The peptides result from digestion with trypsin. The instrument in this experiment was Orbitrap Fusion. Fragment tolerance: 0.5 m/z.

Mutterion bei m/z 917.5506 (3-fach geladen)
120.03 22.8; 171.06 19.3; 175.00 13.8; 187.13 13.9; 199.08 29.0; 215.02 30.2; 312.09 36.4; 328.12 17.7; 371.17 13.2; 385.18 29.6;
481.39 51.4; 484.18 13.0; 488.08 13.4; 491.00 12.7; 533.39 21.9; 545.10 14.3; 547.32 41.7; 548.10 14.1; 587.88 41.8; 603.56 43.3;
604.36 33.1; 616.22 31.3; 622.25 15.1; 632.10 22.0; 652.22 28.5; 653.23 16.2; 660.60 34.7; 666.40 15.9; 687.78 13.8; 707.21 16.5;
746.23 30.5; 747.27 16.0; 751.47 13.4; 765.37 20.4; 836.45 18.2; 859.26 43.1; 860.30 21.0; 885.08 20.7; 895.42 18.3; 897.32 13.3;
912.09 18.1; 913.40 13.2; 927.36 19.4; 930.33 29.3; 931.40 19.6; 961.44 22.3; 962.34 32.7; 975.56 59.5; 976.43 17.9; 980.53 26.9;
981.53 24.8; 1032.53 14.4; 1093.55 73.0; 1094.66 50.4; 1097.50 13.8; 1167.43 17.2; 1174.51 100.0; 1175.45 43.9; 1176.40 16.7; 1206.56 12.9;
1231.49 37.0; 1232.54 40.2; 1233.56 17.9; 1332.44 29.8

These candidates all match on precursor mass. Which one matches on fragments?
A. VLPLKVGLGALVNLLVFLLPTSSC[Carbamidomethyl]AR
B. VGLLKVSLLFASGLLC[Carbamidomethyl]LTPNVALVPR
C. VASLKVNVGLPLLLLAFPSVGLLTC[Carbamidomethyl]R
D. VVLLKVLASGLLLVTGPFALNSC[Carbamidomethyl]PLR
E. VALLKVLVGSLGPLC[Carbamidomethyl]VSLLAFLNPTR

(D)
b and y ions matched to peaks: 4 for A, 6 for B, 7 for C, 26 for D and 11 for E.

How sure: 99%
Fragment assignments: 1174.51 y10, 1093.55 b11, 1094.66 b11 isotope, 1175.45 y10 isotope, 859.26 y7, 587.88 y10²⁺, 547.32 b11²⁺, 1232.54 b24²⁺, 1231.49 y11, 312.09 b3, 660.60 b13²⁺, 616.22 y11²⁺, 746.23 y6, 1332.44 y12, 385.18 y3, 930.33 y8, 199.08 b2, 980.53 b10, 120.03 imm. F, 632.10 y5, 860.30 y7 isotope, 765.37 b7, 931.40 y8 isotope, 171.06 a2, 836.45 b8, 747.27 y6 isotope, 545.10 y4, 175.00 y1, 751.47 b15-H2O²⁺, 913.40 y8-NH3, 1206.56 b12, 491.00 b10²⁺